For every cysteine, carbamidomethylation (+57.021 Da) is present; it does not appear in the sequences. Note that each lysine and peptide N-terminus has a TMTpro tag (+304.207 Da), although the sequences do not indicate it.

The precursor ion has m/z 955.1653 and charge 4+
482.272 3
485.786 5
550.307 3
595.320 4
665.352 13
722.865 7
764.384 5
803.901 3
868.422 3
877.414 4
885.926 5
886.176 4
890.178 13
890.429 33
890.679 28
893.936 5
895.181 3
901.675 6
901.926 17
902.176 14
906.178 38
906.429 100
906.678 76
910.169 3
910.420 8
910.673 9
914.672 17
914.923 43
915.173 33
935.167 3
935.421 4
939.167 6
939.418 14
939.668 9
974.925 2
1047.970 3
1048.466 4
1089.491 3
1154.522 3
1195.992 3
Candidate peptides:
- GLM[+15.9949]AGGRPEGQYS[+79.9663]EDEDT[+79.9663]DTEEYREAK | highly likely
Intensity explained: 15%
Cleavages seen: 7 of 26
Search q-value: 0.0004
Source protein: Chaperone Ric-8A (Ric8a, Q3TIR3)
Residues whose order the peaks leave open: G1-R7, P8-E9, G10-D15, E16-T18, T20-E21, Y23-K27
Annotated peaks: 482.272 is b7²⁺, 485.786 is y5²⁺, 550.307 is y6²⁺, 595.320 is b9²⁺, 665.352 is y8²⁺, 722.865 is y9²⁺, 764.384 is y10-H3PO4²⁺, 803.901 is b13-H3PO4²⁺, 868.422 is b14-H3PO4²⁺, 939.167 is precursor-CH4SO⁴⁺, 939.418 is precursor-CH4SO⁴⁺ iso1, 939.668 is precursor-CH4SO⁴⁺ iso2, 974.925 is b15²⁺, 1047.970 is b17-H3PO4²⁺, 1048.466 is b17-H3PO4²⁺ iso1, 1195.992 is b19-H3PO4²⁺

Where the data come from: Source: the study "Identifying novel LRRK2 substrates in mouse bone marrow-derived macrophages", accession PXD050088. The sample under study is from Mus musculus. The study asks how the Parkinson's disease-linked LRRK2 G2019S variant, and a kinase-dead D1994A mutant, change LRRK2 substrate phosphorylation in mouse bone marrow-derived macrophages after lysosomal damage. Wild-type and mutant macrophages, untreated or treated with LLOMe, were compared by TMTpro 16-plex proteomics and phosphoproteomics with four replicates per condition. Experimental condition: material: bone marrow-derived macrophages. The protease here was trypsin. How were the spectra acquired? On Orbitrap Eclipse, using CID.